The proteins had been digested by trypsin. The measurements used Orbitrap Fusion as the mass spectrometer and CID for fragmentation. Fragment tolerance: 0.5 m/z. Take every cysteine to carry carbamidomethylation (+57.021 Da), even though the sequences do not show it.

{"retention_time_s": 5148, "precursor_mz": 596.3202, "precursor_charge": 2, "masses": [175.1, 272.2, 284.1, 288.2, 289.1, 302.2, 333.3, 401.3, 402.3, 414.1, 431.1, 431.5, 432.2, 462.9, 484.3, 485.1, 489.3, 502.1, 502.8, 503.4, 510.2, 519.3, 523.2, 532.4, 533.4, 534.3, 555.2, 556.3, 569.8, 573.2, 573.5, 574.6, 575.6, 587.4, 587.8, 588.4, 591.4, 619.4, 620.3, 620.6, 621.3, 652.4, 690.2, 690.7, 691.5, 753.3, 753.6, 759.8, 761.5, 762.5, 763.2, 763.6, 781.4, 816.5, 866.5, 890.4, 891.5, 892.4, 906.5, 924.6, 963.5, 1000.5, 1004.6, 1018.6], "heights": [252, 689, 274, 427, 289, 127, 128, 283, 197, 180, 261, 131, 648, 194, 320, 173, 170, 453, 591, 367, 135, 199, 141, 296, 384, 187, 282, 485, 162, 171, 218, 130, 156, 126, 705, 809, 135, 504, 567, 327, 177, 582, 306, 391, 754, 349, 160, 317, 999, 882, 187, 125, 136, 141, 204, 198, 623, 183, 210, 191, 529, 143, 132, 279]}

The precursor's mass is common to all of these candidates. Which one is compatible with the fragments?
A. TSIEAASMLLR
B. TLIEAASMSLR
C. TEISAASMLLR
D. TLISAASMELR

TSIEAASMLLR, option A. The b and y ions that match come to 12 for A, 4 for B, 10 for C and 4 for D.

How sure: 0.99
Identified fragments: 175.1 y1 | 284.1 b3-H2O | 288.2 y2 | 302.2 b3 | 401.3 y3 | 532.4 y4 | 573.2 b6 | 587.4 prec-H2O++ | 619.4 y5 | 690.2 y6 | 761.5 y7 | 890.4 y8